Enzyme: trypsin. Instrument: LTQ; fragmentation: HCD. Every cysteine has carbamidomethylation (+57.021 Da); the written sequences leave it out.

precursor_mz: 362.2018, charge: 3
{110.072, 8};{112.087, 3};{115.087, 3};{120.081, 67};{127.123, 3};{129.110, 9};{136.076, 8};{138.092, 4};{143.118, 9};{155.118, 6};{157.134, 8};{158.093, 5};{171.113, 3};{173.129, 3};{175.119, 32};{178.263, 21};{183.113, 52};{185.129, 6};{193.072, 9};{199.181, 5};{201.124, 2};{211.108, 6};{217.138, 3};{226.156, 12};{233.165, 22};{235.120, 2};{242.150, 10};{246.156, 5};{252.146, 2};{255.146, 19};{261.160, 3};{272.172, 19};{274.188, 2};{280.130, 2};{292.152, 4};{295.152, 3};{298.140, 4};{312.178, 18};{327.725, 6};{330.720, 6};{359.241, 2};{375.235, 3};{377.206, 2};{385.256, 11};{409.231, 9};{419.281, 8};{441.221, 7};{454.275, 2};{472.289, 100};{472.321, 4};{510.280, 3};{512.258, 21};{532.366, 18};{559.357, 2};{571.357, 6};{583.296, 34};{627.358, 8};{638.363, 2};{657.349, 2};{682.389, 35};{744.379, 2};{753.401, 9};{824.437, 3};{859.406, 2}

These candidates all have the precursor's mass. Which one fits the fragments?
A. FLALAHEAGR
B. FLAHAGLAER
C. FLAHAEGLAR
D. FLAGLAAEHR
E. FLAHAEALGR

FLAGLAAEHR (D). Matched b and y ion counts: 5 for A, 5 for B, 7 for C, 10 for D and 5 for E.

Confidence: almost certain
Peak labels: immonium F at 120.08; y5 at 583.30; y1 at 175.12; a2 at 233.17; y4 at 512.26; y2 at 312.18; internal LAG at 242.15; y7 at 753.40; immonium H at 110.07; y3 at 441.22; y1-17 at 158.09; y5(2+) at 292.15; y8 at 824.44; b2 at 261.16; immonium R-17 at 112.09; y2-17 at 295.15; y7(2+) at 377.21